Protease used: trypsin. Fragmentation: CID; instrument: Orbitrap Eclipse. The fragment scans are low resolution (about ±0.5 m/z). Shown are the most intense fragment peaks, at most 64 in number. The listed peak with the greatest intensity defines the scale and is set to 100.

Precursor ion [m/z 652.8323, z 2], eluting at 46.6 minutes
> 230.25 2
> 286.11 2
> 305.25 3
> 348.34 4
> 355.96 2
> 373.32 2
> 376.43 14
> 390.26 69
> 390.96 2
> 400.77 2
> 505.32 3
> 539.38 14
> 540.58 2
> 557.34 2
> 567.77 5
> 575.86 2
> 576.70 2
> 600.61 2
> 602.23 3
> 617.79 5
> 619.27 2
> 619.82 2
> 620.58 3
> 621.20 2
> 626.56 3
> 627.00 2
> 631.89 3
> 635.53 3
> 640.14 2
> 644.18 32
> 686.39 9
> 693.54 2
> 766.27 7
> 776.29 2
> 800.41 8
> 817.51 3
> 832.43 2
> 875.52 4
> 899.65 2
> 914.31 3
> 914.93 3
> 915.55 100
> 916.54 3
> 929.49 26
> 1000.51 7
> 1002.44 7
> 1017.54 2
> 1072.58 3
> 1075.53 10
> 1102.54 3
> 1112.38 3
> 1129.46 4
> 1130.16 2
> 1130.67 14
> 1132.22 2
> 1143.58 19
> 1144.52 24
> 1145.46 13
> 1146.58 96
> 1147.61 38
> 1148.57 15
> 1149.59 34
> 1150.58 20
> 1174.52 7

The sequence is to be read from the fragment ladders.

Neutral mass 1303.650 Da (precursor m/z 652.8323, 2+).

y series, reading in from the C-terminus, initial value water plus a proton (19.018):
y(n) 390.26: +371.24 = residues not identified by this step
y(n) 505.32: +115.06 = D
y(n) 766.27: +260.95 = a gap that could be C(+57.02) + T, or F + N, or M(+15.99) + N
y(n) 929.49: +163.22 = Y
End of the y ladder to MH+: 375.17 = A with the terminal +304.21

b ladder as read from the N-terminus, with a proton (1.007) as the base:
b1 376.43: +375.42 = A with the terminal +304.21
b2 539.38: +162.95 = Y
b3 686.39: +147.01 = F
b4 800.41: +114.02 = N
b5 915.55: +115.14 = D
b6 1002.44: +86.89 = S
b7 1130.67: +128.23 = Q
From the final b ion to the full peptide (MH+, water subtracted): 155.98 = R

The peptide [TMTpro]-AYFNDSQR is the match, with a theoretical mass of 1303.648 Da.

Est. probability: 99%
Interpreted peaks: 915.55 is b(5), 390.26 is y(3), 644.18 is precursor-H2O(2+), 929.49 is y(7), 539.38 is b(2), 376.43 is b(1), 1130.67 is b(7), 686.39 is b(3), 800.41 is b(4), 766.27 is y(6), 1002.44 is b(6), 348.34 is a(1), 505.32 is y(4), 1102.54 is a(7), 916.54 is b(5) 13C, 602.23 is y(5)-NH3, 373.32 is y(3)-NH3